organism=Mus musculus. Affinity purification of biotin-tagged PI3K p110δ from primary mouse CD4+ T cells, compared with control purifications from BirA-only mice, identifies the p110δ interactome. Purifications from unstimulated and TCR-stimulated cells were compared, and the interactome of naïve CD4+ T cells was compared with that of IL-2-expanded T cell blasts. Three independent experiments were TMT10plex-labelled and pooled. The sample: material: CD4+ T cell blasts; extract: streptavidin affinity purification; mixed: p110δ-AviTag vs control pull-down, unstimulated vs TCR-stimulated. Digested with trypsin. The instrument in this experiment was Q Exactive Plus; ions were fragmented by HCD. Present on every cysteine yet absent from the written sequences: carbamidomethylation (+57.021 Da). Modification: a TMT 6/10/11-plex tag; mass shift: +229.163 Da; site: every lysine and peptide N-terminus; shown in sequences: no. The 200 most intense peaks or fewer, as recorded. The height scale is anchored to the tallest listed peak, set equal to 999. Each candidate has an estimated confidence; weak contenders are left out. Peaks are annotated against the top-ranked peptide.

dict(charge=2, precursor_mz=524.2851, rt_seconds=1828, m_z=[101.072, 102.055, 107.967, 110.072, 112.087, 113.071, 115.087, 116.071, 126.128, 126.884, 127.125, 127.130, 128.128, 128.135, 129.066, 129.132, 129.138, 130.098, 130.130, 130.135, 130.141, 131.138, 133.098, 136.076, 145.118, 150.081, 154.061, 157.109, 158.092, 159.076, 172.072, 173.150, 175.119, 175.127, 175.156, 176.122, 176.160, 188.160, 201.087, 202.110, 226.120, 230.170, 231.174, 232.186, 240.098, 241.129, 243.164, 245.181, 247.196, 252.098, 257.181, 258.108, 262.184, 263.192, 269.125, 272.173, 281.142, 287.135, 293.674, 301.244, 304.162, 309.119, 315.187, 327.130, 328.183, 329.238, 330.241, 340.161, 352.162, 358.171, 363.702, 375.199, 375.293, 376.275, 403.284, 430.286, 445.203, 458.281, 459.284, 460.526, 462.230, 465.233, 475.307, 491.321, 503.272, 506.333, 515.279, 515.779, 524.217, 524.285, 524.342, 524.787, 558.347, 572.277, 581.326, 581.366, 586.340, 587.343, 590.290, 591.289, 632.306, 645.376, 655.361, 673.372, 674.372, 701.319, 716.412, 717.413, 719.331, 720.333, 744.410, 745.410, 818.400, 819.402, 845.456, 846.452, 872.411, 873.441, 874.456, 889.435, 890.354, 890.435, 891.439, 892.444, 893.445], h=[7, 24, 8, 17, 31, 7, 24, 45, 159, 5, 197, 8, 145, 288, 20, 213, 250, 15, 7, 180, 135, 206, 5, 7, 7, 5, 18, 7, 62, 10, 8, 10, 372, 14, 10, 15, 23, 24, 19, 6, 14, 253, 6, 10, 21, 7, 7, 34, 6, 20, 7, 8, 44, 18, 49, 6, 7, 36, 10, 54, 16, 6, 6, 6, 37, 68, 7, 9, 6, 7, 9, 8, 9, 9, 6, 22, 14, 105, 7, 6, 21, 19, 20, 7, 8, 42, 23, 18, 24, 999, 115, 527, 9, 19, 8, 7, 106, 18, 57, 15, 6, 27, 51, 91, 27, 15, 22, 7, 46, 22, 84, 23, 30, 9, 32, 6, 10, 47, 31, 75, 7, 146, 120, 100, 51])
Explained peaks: y_1 = 175.119, y_2 = 304.162, y_3 = 375.199, y_4 = 462.230, y_5 = 590.290, y_6 = 719.331, b_1 = 329.238, b_2 = 458.281, b_3 = 586.340, b_4 = 673.372, b_5 = 744.410, y_1-H2O = 157.109, y_1-NH3 = 158.092, y_2-NH3 = 287.135, y_3-NH3 = 358.171, y_4-NH3 = 445.203, y_5-H2O = 572.277, y_6-H2O = 701.319, b_4-H2O = 655.361, a_1 = 301.244, a_2 = 430.286, a_3 = 558.347, a_4 = 645.376, a_5 = 716.412, p-H2O^2 = 515.279, p^2 = 524.285, internal SA = 159.076, internal AE = 201.087, internal EQ-H2O = 240.098, internal EQ = 258.108, Imm-Q = 101.072, Imm-E = 102.055, Imm-R-NH3 = 112.087, cleaved tag = 230.170, reporter = 126.128, reporter = 127.125, reporter = 127.130, reporter = 128.128, reporter = 128.135, reporter = 129.132, reporter = 129.138, reporter = 130.130, reporter = 130.135, reporter = 130.141, reporter = 131.138, y_1 M+1 = 176.122, cleaved tag M+1 = 231.174, b_1 M+1 = 330.241, b_2 M+1 = 459.284, p-H2O^2 M+1 = 515.779, p^2 M+1 = 524.787, b_3 M+1 = 587.343, y_5 M+1 = 591.289, b_4 M+1 = 674.372, a_5 M+1 = 717.413, y_6 M+1 = 720.333, b_5 M+1 = 745.410
Likeliest peptide: VEQSAER, probability 0.99
Mods: only the fixed ones
Formula: C40[13C]4H75N12[15N]O16
Monoisotopic mass: 1046.5559 Da
Mass error: -0.3 ppm
Bond coverage: 6 of 6
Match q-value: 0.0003
Measured neutral mass: 1046.556 Da